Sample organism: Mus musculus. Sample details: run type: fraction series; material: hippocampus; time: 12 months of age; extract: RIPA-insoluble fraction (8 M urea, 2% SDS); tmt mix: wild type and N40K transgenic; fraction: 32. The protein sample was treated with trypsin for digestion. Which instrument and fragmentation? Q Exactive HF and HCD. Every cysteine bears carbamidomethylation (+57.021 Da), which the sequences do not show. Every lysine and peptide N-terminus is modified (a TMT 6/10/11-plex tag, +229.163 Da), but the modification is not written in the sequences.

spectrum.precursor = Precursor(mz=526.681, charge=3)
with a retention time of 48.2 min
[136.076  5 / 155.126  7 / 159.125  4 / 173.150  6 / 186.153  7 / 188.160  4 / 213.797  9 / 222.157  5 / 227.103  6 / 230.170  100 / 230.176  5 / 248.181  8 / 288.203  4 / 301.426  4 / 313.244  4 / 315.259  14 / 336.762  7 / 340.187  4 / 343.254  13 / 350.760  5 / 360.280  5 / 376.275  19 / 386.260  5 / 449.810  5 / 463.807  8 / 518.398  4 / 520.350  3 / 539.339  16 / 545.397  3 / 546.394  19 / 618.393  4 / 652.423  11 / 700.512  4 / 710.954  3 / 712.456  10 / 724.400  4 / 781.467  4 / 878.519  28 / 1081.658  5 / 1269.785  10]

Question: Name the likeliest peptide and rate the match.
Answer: IKPELYK
Probability: 0.99
Not ruled out: none

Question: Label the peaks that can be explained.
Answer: {"imm. Y": 136.076, "whole tag": 230.170, "a1": 315.259, "internal-PEL": 340.187, "b1": 343.254, "b2(2+)": 350.760, "y1": 376.275, "b4(2+)": 463.807, "b5(2+)": 520.350, "y2": 539.339, "y6(2+)": 618.393, "y3": 652.423, "b2": 700.512, "y4": 781.467, "y5": 878.519}

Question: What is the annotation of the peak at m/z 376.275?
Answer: m/z 376.275 is y1: the last residue (K), charge 1+.

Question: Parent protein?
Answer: Synaptotagmin-6 (Syt6, Q9R0N8), residues 208 to 214; the same sequence is also encoded elsewhere (other genes: 2).